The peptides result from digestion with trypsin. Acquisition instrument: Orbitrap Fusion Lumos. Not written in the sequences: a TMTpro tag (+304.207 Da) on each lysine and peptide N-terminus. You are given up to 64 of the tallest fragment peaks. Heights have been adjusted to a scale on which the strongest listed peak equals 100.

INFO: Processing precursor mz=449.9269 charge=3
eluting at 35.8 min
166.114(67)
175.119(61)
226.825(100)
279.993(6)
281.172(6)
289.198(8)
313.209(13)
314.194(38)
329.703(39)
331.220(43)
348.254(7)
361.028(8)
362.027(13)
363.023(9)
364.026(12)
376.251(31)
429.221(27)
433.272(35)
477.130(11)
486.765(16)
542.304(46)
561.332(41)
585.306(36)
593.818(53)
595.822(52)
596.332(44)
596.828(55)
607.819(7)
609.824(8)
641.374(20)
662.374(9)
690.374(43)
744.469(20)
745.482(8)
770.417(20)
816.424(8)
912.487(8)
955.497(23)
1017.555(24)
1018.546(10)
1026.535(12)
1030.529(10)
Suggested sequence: AGQEVLN(deam)RR, probability 99%
PTMs: deamidation on N7 | Elemental formula: C50[13C]7H99N17[15N]2O18 | Precursor error: -0.2 ppm | Bond coverage: 6 of 8 | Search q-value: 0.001 | Protein's organism: Bdellovibrio bacteriovorus | Measured neutral mass: 1346.759 Da | Stretches of unproven order: V5-N7
Ion assignments: 166.114 = y2^2; 175.119 = y1; 313.209 = y2-H2O; 314.194 = y2-NH3; 329.703 = y5^2; 331.220 = y2; 348.254 = a1; 376.251 = b1; 429.221 = y3-NH3; 433.272 = b2; 486.765 = y8^2; 542.304 = y4-NH3; 561.332 = b3; 641.374 = y5-NH3; 662.374 = a4; 690.374 = b4; 770.417 = y6-NH3; 955.497 = y8-NH3; 1017.555 = b7